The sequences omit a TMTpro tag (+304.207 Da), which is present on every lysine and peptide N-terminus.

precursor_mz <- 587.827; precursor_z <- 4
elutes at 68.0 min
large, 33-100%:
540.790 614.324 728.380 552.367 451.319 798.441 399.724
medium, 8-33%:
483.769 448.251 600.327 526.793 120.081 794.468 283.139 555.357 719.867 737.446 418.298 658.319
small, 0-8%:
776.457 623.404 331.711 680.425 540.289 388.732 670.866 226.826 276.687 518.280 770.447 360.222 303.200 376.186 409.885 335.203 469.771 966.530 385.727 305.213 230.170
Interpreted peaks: 120.08 [immonium F] | 276.69 [y2++] | 283.14 [internal-PAN] | 303.20 [y3-H2O++] | 305.21 [tag ion] | 331.71 [y4-H2O++] | 335.20 [b4++] | 360.22 [y5-H2O++] | 376.19 [internal-FLD] | 388.73 [y6-H2O++] | 399.72 [b5++] | 418.30 [b1] | 448.25 [b6++] | 451.32 [y1] | 483.77 [b7++] | 540.79 [b8++] | 552.37 [y2] | 555.36 [b2] | 614.32 [b9++] | 623.40 [y3] | 658.32 [internal-PANFLD] | 670.87 [b10++] | 680.43 [y4] | 719.87 [b11-NH3++] | 728.38 [b11++] | 737.45 [y5] | 770.45 [a5] | 776.46 [y6-H2O] | 794.47 [y6] | 798.44 [b5] | 966.53 [b7]
Assignment: LHGGEPANFLDVGGGATK 99%
Modifications: only the fixed ones | Formula: C92[13C]14H168N24[15N]4O31 | Calculated monoisotopic mass: 2347.2781 Da | Intensity explained: 89% | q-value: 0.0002 | Observed mass: 2347.279 Da | Order not fixed by the main ion series: none

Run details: The digest was prepared with trypsin. Tandem mass spectra were obtained on Orbitrap Fusion Lumos.